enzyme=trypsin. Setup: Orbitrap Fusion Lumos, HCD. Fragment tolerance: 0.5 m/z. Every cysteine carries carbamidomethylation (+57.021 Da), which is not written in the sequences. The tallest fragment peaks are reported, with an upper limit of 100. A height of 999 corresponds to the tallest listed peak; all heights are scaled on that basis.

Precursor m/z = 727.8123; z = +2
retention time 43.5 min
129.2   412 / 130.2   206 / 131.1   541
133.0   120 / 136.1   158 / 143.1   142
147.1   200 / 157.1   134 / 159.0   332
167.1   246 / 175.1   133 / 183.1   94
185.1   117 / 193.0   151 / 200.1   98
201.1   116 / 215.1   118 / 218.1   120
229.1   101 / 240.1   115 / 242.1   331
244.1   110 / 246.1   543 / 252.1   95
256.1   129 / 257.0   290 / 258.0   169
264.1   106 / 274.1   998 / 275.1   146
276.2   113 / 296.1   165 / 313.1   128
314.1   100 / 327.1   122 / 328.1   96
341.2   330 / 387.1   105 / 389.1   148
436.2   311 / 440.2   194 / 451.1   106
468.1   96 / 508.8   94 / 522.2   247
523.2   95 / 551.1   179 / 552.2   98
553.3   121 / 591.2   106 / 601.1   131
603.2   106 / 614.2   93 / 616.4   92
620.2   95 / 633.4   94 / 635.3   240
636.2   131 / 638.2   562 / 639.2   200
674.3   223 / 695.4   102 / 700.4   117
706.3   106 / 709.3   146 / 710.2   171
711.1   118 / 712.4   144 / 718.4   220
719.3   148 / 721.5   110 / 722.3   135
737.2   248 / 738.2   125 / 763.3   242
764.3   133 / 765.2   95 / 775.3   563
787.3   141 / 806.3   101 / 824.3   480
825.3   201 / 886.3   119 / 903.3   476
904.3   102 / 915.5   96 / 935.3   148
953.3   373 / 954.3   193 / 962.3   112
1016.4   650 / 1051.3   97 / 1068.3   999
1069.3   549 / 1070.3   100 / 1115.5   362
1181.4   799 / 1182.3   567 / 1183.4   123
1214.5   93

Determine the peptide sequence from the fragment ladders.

Charge 2+ and m/z 727.8123 put the neutral mass of the precursor at 1453.610 Da.

y series | from C-terminus | start H2O + H+ (19.018):
y1 147.1: +128.1 = K/Q
y3 436.2: +289.1 = a gap that may be C(+57.02) + E (this step gives no order)
y4 551.1: +114.9 = D
y5 638.2: +87.1 = S
y6 737.2: +99.0 = V
y7 824.3: +87.1 = S
y8 953.3: +129.0 = E
y9 1068.3: +115.0 = D
y10 1181.4: +113.1 = L/I
How far from the last y ion to MH+? 273.2 = a gap that may be C(+57.02) + L/I, or S + W (this step gives no order)

b-ion series, N-terminus onward, starting at 1.007 (a proton):
b2 274.1: +273.1 = a gap that may be C(+57.02) + L/I, or S + W (this step gives no order)
b3 387.1: +113.0 = L/I

Sequence with mass gaps: {273.1}LDESVSD{289.1}(K/Q). L is written for L/I.

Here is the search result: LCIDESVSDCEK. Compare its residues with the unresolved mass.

273.1 = LC(cam) (calculated 273.115)
289.1 = C(cam)E (calculated 289.073)
The peptide's calculated mass is 1453.606 Da.

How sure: 99%
Annotated peaks: 147.1 y1 +K; 436.2 y3 +CE; 551.1 y4 +D; 638.2 y5 +S; 737.2 y6 +V; 824.3 y7 +S; 953.3 y8 +E; 1068.3 y9 +D; 1181.4 y10 +I; 591.2 y10 2+; 274.1 b2 +LC; 387.1 b3 +I; 806.3 y7-H2O; 935.3 y8-H2O; 1051.3 y9-NH3; 886.3 b8-H2O; 246.1 a2; 603.2 a5; 639.2 y5 iso1; 738.2 y6 iso1; 825.3 y7 iso1; 954.3 y8 iso1; 1069.3 y9 iso1; 1182.3 y10 iso1